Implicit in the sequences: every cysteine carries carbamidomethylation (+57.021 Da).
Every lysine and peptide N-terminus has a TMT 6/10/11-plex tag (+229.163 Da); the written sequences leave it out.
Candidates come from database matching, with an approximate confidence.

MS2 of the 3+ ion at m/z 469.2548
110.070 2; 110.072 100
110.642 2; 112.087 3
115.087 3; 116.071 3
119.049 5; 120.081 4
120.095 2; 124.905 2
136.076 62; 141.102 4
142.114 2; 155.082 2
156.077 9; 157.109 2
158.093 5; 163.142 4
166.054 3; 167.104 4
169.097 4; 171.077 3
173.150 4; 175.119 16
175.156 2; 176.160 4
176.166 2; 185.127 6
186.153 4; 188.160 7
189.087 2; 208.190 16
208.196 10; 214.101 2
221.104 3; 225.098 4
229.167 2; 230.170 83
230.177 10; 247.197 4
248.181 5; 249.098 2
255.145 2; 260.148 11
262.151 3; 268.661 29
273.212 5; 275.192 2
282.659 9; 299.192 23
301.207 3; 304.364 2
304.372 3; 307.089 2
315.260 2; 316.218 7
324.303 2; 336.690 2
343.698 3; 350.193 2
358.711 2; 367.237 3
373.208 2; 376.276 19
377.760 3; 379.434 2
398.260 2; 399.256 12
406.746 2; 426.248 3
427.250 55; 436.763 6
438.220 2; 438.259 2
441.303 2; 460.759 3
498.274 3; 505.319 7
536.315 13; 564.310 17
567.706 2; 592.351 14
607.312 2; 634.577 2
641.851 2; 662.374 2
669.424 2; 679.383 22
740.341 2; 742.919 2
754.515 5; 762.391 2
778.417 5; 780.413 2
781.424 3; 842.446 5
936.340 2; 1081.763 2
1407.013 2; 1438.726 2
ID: S[Dehydrated]QHYSSEK [90%]
Monoisotopic mass: 1404.7403 Da | Cleavages seen: 7 of 7 | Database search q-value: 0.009 | Protein match: Monocarboxylate transporter 1 (SLC16A1, P53985) | Precursor neutral mass: 1404.743 Da | Order taken from the database: none
What each peak is:
110.072: immonium H
136.076: immonium Y
230.170: intact tag
282.659: b3^2+
299.192: b1
376.276: y1
399.256: a2
427.250: b2
505.319: y2
536.315: a3
564.310: b3
592.351: y3
679.383: y4
842.446: y5

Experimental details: The sample was taken from Homo sapiens. Experimental condition: run type: fraction series; material: cells; fraction: 7. The peptides result from digestion with trypsin. The instrument in this experiment was Q Exactive HF; ions were fragmented by HCD.